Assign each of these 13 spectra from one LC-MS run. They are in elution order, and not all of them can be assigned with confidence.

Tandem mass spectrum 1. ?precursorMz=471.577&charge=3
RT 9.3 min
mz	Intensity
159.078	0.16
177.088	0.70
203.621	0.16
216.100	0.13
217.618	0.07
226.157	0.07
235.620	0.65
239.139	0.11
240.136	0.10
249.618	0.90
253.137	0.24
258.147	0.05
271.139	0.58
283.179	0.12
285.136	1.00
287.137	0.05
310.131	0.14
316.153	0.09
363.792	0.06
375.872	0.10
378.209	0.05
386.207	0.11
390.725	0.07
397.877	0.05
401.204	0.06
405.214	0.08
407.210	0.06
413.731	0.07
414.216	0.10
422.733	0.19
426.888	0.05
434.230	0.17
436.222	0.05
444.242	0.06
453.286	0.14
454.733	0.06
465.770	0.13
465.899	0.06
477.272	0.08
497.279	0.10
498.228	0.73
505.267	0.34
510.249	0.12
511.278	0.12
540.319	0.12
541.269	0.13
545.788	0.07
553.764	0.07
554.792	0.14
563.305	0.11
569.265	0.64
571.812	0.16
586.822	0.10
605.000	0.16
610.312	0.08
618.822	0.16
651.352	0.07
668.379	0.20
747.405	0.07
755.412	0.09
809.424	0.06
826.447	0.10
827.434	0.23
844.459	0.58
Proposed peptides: {"GRM[+15.9949]HAPGKGLSQSA": "confident, 99%"}
Formula: C57H97N21O19S; Calculated mass: 1411.6990 Da
Peak labels: 285.136: b5(2+), 249.618: b4(2+), 498.228: b4, 177.088: y2, 569.265: b5, 844.459: y9, 505.267: y5, 827.434: y9-17, 422.733: y9(2+), 434.230: b4-64, 159.078: y2-18, 618.822: b12(2+), 554.792: b11(2+), 453.286: PGKGL internal, 541.269: a5, 216.100: SQ internal, 283.179: PGK internal, 540.319: PGKGLS internal, 511.278: b10(2+), 386.207: GLSQ internal, 414.216: y9-17(2+), 240.136: GLS-18 internal, 826.447: y9-18, 610.312: b12-17(2+), 413.731: y9-18(2+), 545.788: b11-18(2+), 747.405: y8, 465.899: precursor-17(3+), 454.733: b9(2+), 258.147: GLS internal, 287.137: y3-18

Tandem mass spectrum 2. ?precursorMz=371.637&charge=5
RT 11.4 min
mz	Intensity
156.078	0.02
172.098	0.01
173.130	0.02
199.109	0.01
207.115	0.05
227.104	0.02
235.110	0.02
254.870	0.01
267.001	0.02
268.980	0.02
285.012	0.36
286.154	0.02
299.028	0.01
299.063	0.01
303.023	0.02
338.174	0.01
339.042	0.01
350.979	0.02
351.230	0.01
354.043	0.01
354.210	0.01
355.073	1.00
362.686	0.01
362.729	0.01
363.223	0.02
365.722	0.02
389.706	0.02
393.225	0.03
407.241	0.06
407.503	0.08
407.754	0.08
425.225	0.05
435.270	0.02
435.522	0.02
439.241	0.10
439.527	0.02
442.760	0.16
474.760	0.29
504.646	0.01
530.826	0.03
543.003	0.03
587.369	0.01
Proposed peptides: {"VKPEVKISEKKKIAEK": "possible, 60%"}
Peak labels: 530.826: y9(2+), 543.003: y14(3+), 354.210: y9(3+), 587.369: y10(2+)

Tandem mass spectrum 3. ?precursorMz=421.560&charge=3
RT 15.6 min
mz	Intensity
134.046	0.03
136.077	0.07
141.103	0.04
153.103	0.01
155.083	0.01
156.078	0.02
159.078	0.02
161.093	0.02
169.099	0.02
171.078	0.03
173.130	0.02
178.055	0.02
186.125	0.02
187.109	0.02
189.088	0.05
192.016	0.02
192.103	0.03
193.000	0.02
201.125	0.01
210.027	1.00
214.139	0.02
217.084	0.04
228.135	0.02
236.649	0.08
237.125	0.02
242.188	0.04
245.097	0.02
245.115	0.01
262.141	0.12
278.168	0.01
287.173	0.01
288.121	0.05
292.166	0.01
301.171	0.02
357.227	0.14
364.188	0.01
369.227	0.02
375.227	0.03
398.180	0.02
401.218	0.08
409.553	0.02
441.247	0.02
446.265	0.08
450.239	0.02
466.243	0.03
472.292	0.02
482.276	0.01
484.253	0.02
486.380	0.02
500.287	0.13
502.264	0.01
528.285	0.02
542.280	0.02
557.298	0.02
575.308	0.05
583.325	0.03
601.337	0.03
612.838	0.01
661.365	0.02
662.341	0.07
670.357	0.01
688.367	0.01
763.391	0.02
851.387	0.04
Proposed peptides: {"SGKGAVTSEALKD": "confident, 99%"}
Formula: C52H91N15O21; Calculated mass: 1261.6514 Da
Peak labels: 500.287: b6, 262.141: y2, 401.218: b5, 446.265: y4, 662.341: y6, 288.121: SEA internal, 575.308: y5, 375.227: y3, 134.046: y1, 583.325: b7-18, 601.337: b7, 557.298: y5-18, 472.292: a6, 763.391: y7, 228.135: GAV internal, 301.171: b7(2+), 292.166: b7-18(2+), 245.115: y2-17, 670.357: b8-18, 482.276: b6-18, 688.367: b8

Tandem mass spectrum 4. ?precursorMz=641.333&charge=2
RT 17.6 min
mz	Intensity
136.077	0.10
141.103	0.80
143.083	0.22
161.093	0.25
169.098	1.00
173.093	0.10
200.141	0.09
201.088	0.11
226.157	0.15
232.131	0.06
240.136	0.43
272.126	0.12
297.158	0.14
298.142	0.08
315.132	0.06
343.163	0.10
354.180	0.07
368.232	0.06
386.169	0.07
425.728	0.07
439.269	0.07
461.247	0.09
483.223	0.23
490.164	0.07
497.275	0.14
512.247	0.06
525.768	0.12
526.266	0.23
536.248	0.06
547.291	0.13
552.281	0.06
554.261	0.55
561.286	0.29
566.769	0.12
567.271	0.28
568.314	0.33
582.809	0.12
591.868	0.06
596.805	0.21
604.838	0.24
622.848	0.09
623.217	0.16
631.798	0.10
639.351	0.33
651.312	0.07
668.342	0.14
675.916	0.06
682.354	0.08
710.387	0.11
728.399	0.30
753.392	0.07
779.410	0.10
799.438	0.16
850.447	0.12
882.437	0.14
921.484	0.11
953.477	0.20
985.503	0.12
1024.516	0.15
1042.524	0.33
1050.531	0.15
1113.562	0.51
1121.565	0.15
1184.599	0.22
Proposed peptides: {"PAAGGEAPKAAEAAA": "confident, 99%"}
Formula: C54H88N16O20; Calculated mass: 1280.6361 Da
Peak labels: 169.098: b2, 141.103: a2, 554.261: b7, 1113.562: y13, 240.136: b3, 568.314: PKAAEA internal, 1042.524: y12, 728.399: y8, 561.286: b13(2+), 161.093: y2, 526.266: a7, 483.223: b6, 1184.599: y14, 143.083: y2-18, 596.805: b14(2+), 799.438: y9, 1024.516: y12-18, 226.157: PK internal, 1050.531: b12, 1121.565: b13, 497.275: PKAAE internal, 297.158: b4, 850.447: b10, 985.503: y11, 525.768: b12(2+), 272.126: AAE internal, 921.484: b11, 201.088: EA internal, 710.387: y8-18, 173.093: EA-28 internal, 779.410: b9, 343.163: y4-18, 200.141: KA internal, 461.247: b11(2+), 298.142: EAP internal, 425.728: b10(2+), 354.180: b5, 651.312: b8, 368.232: APKA internal, 552.281: b13-18(2+), 315.132: AGGE internal, 232.131: y3, 536.248: b7-18

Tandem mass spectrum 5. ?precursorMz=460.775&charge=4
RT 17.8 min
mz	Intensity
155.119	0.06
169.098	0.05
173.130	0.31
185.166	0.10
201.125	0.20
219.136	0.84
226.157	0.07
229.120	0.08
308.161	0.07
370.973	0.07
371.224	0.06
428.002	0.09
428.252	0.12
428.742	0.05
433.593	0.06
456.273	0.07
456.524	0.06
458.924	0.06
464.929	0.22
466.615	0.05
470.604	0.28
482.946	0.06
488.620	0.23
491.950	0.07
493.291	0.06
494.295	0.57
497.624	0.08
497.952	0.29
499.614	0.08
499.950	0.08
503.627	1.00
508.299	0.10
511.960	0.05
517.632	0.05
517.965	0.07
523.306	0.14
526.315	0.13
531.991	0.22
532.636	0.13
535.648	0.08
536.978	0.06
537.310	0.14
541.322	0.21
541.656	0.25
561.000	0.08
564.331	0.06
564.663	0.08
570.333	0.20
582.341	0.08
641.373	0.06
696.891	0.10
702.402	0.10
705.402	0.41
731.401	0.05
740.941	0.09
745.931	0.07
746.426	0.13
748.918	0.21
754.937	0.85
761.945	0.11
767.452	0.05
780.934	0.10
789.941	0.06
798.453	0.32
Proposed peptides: {"APRKGKEKKEEQVISL": "probable, 90%"}
Formula: C80H142N24O25; Calculated mass: 1839.0578 Da
Peak labels: 503.627: b13(3+), 754.937: b13(2+), 219.136: y2, 705.402: b12(2+), 470.604: b12(3+), 541.656: b14(3+) M+1, 541.322: b14(3+), 201.125: y2-18, 570.333: b15(3+), 746.426: b13-17(2+), 428.252: QVIS internal, 696.891: b12-17(2+), 456.273: precursor-18(4+), 745.931: b13-18(2+), 641.373: b11(2+), 493.291: b5-17, 456.524: precursor-18(4+) M+1, 169.098: b2, 767.452: b7

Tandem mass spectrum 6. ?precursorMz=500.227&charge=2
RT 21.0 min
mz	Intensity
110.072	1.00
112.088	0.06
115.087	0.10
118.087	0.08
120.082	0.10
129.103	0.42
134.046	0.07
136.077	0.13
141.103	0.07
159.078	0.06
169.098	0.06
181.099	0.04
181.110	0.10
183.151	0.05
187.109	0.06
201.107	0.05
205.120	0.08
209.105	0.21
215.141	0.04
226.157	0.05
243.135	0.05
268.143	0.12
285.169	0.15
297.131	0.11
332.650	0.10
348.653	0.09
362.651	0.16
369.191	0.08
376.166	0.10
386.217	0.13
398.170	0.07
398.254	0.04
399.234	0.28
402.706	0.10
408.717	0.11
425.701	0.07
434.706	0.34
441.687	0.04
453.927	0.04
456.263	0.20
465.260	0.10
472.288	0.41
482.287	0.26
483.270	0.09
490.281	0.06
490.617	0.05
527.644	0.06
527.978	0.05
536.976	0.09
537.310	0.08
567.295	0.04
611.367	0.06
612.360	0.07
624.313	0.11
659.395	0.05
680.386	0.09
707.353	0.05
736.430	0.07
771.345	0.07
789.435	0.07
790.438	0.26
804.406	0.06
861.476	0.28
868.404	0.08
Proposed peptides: {"MPM[+15.9949]GPGHASV": "confident, 99%"}
Formula: C41H66N12O13S2; Calculated mass: 998.4314 Da
Peak labels: 110.072: imm(H), 434.706: y9(2+), 362.651: b7(2+), 624.313: y7, 402.706: y9-64(2+), 205.120: y2, 868.404: y9, 118.087: y1, 771.345: y8, 425.701: y9-18(2+), 398.170: b8(2+), 804.406: y9-64, 187.109: y2-18, 707.353: y8-64, 201.107: a2, 567.295: y6, 441.687: b9(2+)

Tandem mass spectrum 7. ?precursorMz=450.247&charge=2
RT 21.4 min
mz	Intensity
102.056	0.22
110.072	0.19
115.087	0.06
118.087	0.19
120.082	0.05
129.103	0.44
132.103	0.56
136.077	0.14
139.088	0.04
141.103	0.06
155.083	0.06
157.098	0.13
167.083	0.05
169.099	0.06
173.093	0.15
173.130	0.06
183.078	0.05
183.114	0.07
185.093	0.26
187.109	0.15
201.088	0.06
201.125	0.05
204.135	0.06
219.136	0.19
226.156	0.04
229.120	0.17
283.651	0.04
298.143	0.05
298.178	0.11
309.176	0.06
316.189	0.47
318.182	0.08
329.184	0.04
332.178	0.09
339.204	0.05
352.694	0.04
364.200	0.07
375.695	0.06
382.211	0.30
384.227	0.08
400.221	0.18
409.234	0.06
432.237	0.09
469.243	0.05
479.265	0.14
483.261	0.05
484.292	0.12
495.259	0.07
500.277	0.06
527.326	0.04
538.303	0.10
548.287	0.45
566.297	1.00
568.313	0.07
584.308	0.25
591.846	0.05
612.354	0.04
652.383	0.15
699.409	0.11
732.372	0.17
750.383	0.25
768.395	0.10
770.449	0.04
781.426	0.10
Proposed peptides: {"EAKAPSPSI": "confident, 99%"}
Formula: C39H66N10O14; Calculated mass: 898.4760 Da
Peak labels: 566.297: b6-18, 132.103: y1, 316.189: y3, 382.211: b4-18, 185.093: PS internal, 750.383: b8-18, 584.308: b6, 102.056: a1, 219.136: y2, 400.221: b4, 173.093: a2, 479.265: b5-18, 157.098: PS-28 internal, 298.178: y3-18, 699.409: y7, 768.395: b8, 332.178: b7-18(2+), 384.227: KAPS internal, 141.103: AP-28 internal, 375.695: b8-18(2+), 169.099: AP internal, 201.088: b2, 500.277: y5, 167.083: PS-18 internal, 183.078: b2-18, 201.125: y2-18, 283.651: b6-18(2+), 770.449: y8, 329.184: b3

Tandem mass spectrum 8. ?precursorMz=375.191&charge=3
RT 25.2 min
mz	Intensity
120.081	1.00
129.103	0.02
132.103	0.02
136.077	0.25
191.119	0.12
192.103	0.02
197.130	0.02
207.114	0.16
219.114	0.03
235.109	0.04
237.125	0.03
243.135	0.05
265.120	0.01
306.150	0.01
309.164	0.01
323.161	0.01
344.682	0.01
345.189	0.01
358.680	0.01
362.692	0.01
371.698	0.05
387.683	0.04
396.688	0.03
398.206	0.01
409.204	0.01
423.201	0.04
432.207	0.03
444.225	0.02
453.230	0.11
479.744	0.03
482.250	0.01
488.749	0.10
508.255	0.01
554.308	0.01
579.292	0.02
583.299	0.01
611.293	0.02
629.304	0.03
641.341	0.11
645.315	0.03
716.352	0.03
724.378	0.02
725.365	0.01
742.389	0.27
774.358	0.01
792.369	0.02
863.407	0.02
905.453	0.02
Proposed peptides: {"FAYTSRHEI": "confident, 99%"}
Formula: C51H74N14O15; Calculated mass: 1122.5458 Da
Peak labels: 120.081: imm(F), 742.389: y6, 136.077: imm(Y), 207.114: AY-28 internal, 191.119: a2, 453.230: y7(2+), 641.341: y5, 488.749: y8(2+), 371.698: y6(2+), 243.135: y2-18, 235.109: AY internal, 219.114: b2, 237.125: YT-28 internal, 479.744: y8-18(2+), 132.103: y1, 905.453: y7, 444.225: y7-18(2+), 724.378: y6-18, 725.365: y6-17, 482.250: TSRH internal, 398.206: y3, 508.255: YTSR internal, 265.120: YT internal, 362.692: y6-18(2+), 554.308: y4, 345.189: TSR internal

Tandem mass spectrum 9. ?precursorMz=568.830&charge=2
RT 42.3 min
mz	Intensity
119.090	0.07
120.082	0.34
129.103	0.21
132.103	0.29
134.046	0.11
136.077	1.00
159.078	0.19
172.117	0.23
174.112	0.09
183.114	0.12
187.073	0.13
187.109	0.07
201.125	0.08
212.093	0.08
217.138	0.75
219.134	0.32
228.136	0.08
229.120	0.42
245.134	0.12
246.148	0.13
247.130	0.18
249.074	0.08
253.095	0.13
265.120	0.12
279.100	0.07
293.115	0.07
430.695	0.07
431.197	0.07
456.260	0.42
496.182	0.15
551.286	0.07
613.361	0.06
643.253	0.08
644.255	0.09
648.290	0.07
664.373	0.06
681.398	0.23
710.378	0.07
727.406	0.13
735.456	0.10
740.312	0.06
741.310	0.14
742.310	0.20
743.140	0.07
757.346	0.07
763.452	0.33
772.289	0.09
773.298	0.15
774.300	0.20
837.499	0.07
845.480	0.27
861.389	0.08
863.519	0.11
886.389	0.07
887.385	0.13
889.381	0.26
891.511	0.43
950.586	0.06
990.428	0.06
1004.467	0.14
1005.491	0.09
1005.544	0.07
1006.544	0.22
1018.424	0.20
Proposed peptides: {"DALRPPLQNI": "confident, 99%"}
Formula: C50H85N15O15; Calculated mass: 1135.6350 Da
Peak labels: 891.511: b8, 229.120: y2-17, 456.260: b4, 763.452: b7, 132.103: y1, 681.398: y6, 159.078: a2, 187.073: b2, 246.148: y2, 863.519: a8, 735.456: a7, 228.136: y2-18, 837.499: y7, 950.586: y8, 664.373: y6-17

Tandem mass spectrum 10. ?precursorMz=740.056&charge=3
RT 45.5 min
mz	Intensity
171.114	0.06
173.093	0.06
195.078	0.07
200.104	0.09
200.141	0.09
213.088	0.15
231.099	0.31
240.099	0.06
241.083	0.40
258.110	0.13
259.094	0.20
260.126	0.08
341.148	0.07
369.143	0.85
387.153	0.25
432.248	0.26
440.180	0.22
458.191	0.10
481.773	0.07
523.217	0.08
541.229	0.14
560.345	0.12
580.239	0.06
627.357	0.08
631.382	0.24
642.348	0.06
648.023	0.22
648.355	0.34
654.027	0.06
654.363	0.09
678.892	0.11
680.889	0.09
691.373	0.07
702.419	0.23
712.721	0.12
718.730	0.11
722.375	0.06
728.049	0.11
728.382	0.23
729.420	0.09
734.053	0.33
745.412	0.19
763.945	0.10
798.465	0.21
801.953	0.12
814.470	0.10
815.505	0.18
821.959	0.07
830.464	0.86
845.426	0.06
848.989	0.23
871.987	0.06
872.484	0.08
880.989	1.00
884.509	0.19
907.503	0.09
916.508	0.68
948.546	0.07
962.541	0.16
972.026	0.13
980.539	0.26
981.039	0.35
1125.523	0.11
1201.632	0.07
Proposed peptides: {"EEQATGLEREIM[+15.9949]LAAKKGLD": "confident, 99%"}
Formula: C93H160N26O34S; Calculated mass: 2217.1311 Da
Peak labels: 880.989: y16(2+), 830.464: y15(2+), 369.143: b3-18, 916.508: y17(2+), 241.083: b2-18, 981.039: y18(2+) M+1, 734.053: precursor-18(3+), 231.099: a2, 980.539: y18(2+), 432.248: y4, 387.153: b3, 631.382: y6, 702.419: y7, 848.989: y16-64(2+), 440.180: b4-18, 798.465: y15-64(2+), 259.094: b2, 745.412: y13(2+), 884.509: y17-64(2+), 815.505: y8, 962.541: y9, 541.229: b5-18, 258.110: EQ internal, 972.026: y18-17(2+), 560.345: y5, 801.953: y14(2+), 1125.523: b10-18, 458.191: b4, 680.889: y12(2+), 200.104: QA internal, 907.503: y17-18(2+), 654.363: y18(3+) M+1, 200.141: AK internal, 872.484: y16-18(2+) M+1, 821.959: y15-17(2+), 481.773: y9(2+), 654.027: y18(3+), 871.987: y16-18(2+), 173.093: AT internal, 171.114: GL internal, 240.099: EQ-18 internal

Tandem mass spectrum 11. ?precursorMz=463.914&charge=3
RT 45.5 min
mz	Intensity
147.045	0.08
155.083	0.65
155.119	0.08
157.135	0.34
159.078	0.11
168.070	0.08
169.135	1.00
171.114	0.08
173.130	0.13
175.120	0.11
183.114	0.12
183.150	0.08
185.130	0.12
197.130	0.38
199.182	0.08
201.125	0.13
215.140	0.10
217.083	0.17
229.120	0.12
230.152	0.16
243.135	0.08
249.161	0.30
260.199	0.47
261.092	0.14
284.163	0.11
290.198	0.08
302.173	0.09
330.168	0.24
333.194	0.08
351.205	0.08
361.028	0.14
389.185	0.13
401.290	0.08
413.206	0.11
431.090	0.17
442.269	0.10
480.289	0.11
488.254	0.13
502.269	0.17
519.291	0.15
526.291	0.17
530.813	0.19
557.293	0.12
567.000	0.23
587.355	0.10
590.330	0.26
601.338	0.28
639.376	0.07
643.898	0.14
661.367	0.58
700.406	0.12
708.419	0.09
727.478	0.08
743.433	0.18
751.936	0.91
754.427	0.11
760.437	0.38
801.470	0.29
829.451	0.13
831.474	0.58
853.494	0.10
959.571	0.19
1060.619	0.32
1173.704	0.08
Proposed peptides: {"YLMEVTHDLRL": "probable, 90%"}
Formula: C62H100N16O18S; Calculated mass: 1388.7122 Da
Peak labels: 249.161: a2, 557.293: y9(2+), 754.427: y6, 853.494: y7, 401.290: y3

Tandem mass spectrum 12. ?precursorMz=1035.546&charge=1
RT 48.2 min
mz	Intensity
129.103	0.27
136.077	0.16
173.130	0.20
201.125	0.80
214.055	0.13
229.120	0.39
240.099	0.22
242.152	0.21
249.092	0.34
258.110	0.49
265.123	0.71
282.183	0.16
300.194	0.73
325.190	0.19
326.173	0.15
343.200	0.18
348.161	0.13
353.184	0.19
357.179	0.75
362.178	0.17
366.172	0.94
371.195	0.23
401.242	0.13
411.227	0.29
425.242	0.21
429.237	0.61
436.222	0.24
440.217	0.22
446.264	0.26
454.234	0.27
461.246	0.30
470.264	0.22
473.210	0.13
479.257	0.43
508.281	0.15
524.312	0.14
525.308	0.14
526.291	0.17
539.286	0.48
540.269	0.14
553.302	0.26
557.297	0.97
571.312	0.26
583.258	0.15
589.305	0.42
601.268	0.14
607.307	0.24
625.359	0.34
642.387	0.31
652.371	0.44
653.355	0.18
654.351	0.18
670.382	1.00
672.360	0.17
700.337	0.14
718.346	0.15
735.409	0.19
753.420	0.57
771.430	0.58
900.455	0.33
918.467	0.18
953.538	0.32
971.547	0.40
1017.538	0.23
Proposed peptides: {"SLVEQLTM[+15.9949]V": "confident, 99%"}
Formula: C44H78N10O16S; Calculated mass: 1034.5318 Da
Peak labels: 670.382: b6, 557.297: b5, 366.172: y3, 201.125: b2, 357.179: VEQ internal, 300.194: b3, 265.123: y2, 429.237: b4, 771.430: b7, 753.420: b7-18, 258.110: EQ internal, 539.286: b5-18, 652.371: b6-18, 479.257: y4, 589.305: y5-18, 971.547: precursor-64, 229.120: VE internal, 249.092: TM[+15.9949] internal, 900.455: b8-18, 642.387: a6, 461.246: y4-18, 411.227: b4-18, 371.195: EQL internal, 1017.538: precursor-18, 240.099: EQ-18 internal, 470.264: LVEQ internal, 242.152: QL internal, 173.130: a2, 353.184: EQL-18 internal, 325.190: QLT-18 internal, 918.467: b8, 343.200: QLT internal, 653.355: b6-17, 672.360: y6-64, 362.178: LTM[+15.9949] internal, 718.346: y6-18, 540.269: b5-17, 401.242: a4, 348.161: y3-18

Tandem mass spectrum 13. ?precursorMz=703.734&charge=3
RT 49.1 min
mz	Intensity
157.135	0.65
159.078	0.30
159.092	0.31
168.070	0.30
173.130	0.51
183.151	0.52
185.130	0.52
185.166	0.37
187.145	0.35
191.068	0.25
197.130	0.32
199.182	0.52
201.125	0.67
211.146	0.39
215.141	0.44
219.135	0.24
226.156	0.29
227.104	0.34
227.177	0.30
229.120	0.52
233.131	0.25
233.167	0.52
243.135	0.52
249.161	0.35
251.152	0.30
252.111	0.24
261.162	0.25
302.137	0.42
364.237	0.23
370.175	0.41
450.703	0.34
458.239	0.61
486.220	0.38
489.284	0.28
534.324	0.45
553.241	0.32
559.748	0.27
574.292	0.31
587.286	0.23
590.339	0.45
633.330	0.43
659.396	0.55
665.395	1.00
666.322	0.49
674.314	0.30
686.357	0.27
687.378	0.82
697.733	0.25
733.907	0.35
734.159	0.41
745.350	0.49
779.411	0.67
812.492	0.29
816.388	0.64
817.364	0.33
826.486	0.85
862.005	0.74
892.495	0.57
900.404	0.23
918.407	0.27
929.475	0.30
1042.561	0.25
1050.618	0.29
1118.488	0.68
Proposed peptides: {"SAALLRRGLELLAASEAPRD": "probable, 90%"}
Formula: C90H157N29O29; Calculated mass: 2108.1702 Da
Peak labels: 826.486: b16(2+), 862.005: b17(2+), 816.388: y8, 458.239: y4, 745.350: y7, 534.324: b10(2+), 370.175: y3-17, 674.314: y6, 159.078: b2, 929.475: y9, 1050.618: b10-17, 697.733: precursor-18(3+), 1042.561: y10, 587.286: y5

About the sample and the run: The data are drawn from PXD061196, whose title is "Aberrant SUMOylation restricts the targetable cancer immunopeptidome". Sample: Homo sapiens. The study asks how aberrant SUMOylation shapes the HLA class-I immunopeptidome of lymphoma and other cancer cells. A panel of lymphoma cell lines was profiled by HLA-I ligandomics, and selected lines were treated with the SUMOylation inhibitor subasumstat (TAK-981), IFN-gamma or both. This deposit holds a single HLA class-I ligand run from one untreated panel cell line. The sample: strain: Karpas-1106P; material: cells (cell line); health: primary mediastinal large B-cell lymphoma; extract: HLA class-I bound peptides (W6/32 immunopurification). The peptides went into the measurement without being digested by a protease. The measurements used Q Exactive as the mass spectrometer and HCD for fragmentation.